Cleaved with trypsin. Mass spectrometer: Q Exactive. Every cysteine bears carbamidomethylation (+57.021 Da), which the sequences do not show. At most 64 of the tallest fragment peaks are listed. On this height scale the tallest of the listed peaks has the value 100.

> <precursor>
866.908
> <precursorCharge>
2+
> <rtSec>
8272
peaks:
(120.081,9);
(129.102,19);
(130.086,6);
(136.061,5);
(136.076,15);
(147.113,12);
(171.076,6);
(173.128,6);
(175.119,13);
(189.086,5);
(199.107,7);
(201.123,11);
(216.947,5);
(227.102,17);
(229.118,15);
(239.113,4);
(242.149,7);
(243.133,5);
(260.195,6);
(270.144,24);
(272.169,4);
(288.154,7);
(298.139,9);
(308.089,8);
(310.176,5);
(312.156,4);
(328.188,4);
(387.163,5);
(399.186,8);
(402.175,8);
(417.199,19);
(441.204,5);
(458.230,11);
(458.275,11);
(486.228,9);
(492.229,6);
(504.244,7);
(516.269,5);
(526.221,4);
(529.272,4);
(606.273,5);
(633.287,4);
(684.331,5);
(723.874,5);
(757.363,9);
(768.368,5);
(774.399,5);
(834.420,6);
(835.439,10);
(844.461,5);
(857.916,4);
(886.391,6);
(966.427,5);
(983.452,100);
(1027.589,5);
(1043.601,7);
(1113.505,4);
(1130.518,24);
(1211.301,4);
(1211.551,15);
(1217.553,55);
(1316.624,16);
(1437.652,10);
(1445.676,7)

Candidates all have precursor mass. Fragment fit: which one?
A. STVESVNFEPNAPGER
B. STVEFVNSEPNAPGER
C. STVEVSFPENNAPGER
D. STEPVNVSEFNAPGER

C
b and y ions matched to peaks: 9 for A, 8 for B, 15 for C and 4 for D.

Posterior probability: 99%
Assignments: 983.452 -> y9, 1217.553 -> y11, 270.144 -> b3-H2O, 1130.518 -> y10, 417.199 -> b4, 227.102 -> PE internal, 1316.624 -> y12, 229.118 -> VE internal, 175.119 -> y1, 458.230 -> y4, 201.123 -> TV internal, 120.081 -> imm. F, 757.363 -> y7, 399.186 -> b4-H2O, 199.107 -> PE-CO internal, 1445.676 -> y13, 288.154 -> b3, 171.076 -> b2-H2O, 886.391 -> y8, 492.229 -> y9^2, 173.128 -> TV-CO internal, 310.176 -> VEV-H2O internal, 516.269 -> b5, 441.204 -> y4-NH3, 189.086 -> b2, 966.427 -> y9-NH3, 529.272 -> y5, 1113.505 -> y10-NH3, 328.188 -> VEV internal, 526.221 -> PENNA internal, 857.916 -> parent-H2O^2